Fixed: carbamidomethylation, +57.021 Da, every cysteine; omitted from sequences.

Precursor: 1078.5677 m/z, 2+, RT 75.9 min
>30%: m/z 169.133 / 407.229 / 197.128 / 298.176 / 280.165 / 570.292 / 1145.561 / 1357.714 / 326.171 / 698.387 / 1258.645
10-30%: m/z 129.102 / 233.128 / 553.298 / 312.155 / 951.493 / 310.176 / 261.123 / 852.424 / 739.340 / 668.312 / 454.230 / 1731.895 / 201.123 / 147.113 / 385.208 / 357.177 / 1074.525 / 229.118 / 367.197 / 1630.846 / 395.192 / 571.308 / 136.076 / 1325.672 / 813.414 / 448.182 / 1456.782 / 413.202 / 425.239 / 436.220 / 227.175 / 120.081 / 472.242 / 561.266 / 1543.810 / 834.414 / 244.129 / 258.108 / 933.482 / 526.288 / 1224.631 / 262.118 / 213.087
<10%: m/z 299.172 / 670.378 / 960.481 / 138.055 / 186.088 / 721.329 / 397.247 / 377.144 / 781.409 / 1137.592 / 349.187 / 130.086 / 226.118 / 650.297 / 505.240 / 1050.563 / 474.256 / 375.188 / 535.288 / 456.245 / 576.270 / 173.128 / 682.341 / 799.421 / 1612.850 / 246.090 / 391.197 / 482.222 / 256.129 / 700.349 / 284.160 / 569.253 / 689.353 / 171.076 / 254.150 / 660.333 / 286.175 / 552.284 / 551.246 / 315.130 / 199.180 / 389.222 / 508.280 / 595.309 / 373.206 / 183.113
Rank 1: IDPVTSSVVLANFDKYPYK, very high
Precursor mass error: +0.3 ppm
Species: Treponema denticola
Measured neutral mass: 2155.121 Da
Ions assigned:
407.23: y3
298.18: a3
570.29: y4
1145.56: y9
1357.71: y11
326.17: b3
698.39: y5
1258.65: y10
129.10: y1-18
312.16: int. DPV
310.18: y2
1731.90: y15
201.12: a2
147.11: y1
385.21: int. PVTS
1074.53: y8
229.12: b2
1630.85: y14
571.31: int. PVTSSV
136.08: immonium Y
813.41: y6
448.18: int. ANFD
1456.78: y12
413.20: int. DPVT
425.24: b4
120.08: immonium F
472.24: int. PVTSS
1543.81: y13
526.29: b5
299.17: int. LAN
960.48: y7
397.25: a4
377.14: int. NFD
781.41: b8-18
130.09: y1-17
505.24: int. NFDK
375.19: int. VTSS
682.34: b7-18
799.42: b8
1612.85: y14-18
391.20: int. FDK
700.35: b7
286.18: int. SVV
552.28: y4-18
508.28: b5-18
595.31: b6-18
373.21: int. SSVV

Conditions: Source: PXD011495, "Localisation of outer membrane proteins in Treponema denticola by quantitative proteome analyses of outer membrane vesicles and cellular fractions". This one is from Treponema denticola ATCC 35405. Sample conditions: strain: ATCC 35405. Digestion: trypsin. MS instrument: Q Exactive.